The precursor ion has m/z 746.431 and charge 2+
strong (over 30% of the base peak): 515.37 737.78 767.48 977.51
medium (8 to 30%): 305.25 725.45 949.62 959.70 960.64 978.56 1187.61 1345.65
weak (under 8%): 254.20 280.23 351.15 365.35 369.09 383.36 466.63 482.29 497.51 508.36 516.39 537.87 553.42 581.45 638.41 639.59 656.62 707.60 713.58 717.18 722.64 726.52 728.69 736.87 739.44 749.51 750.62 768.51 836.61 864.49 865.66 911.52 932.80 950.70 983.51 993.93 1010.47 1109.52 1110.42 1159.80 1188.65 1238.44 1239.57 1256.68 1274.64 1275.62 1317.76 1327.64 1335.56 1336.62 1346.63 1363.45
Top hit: RPEVVGEPLPLSAK
Assignment confidence: high, 99%
Modified residues: none
Formula: C67H114N18O20
Calculated monoisotopic mass: 1490.8457 Da
Share of listed intensity explained: 81%
Cleavages seen: 12 of 13
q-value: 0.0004
Taxon: Anaerotignum neopropionicum
Measured neutral mass: 1490.847 Da
Residues whose order the peaks leave open: P10-L11
Annotation: 254.20 (b2), 305.25 (y3), 482.29 (b4), 515.37 (y5), 516.39 (y5 isotope), 553.42 (a5), 581.45 (b5), 638.41 (b6), 725.45 (y7), 726.52 (y7 isotope), 737.78 (precursor-H2O²⁺), 767.48 (b7), 768.51 (b7 isotope), 864.49 (b8), 865.66 (b8 isotope), 911.52 (y9), 949.62 (a9), 959.70 (b9-H2O), 960.64 (b9-NH3), 977.51 (b9), 978.56 (b9 isotope), 1010.47 (y10), 1109.52 (y11), 1110.42 (y11 isotope), 1187.61 (b11), 1188.65 (b11 isotope), 1256.68 (b12-H2O), 1274.64 (b12), 1275.62 (b12 isotope), 1327.64 (b13-H2O), 1335.56 (y13), 1336.62 (y13 isotope), 1345.65 (b13), 1346.63 (b13 isotope)

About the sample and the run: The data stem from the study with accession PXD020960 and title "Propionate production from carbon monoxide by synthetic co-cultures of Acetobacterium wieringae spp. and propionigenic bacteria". Species listed for the study: Acetobacterium wieringae and Anaerotignum neopropionicum DSM 3847. Cell pellets lysed in SDS buffer with sonication; 60 µg protein run shortly on SDS-PAGE, lane cut into four slices, reduced, alkylated, in-gel trypsin digested, C18 cleanup; nanoLC C18 reversed phase, LTQ-Orbitrap XL positive mode, data-dependent CID MS/MS, label-free quantitation. Conditions of this sample: strain: Acetobacterium wieringae strain JM + Anaerotignum neopropionicum DSM 3847; material: cell pellet; treatment: carbon monoxide with 20 mM acetate; medium: basal medium with 1 mM formate, 0.1 g/L yeast extract, 20 mM acetate, CO/N2/CO2 (50:30:20) headspace; time: day 15; extract: SDS lysate, in-gel trypsin digest; fraction: gel slice 1. enzyme=trypsin. Peptides were fragmented with CID. The fragment scans are low resolution (about ±0.5 m/z).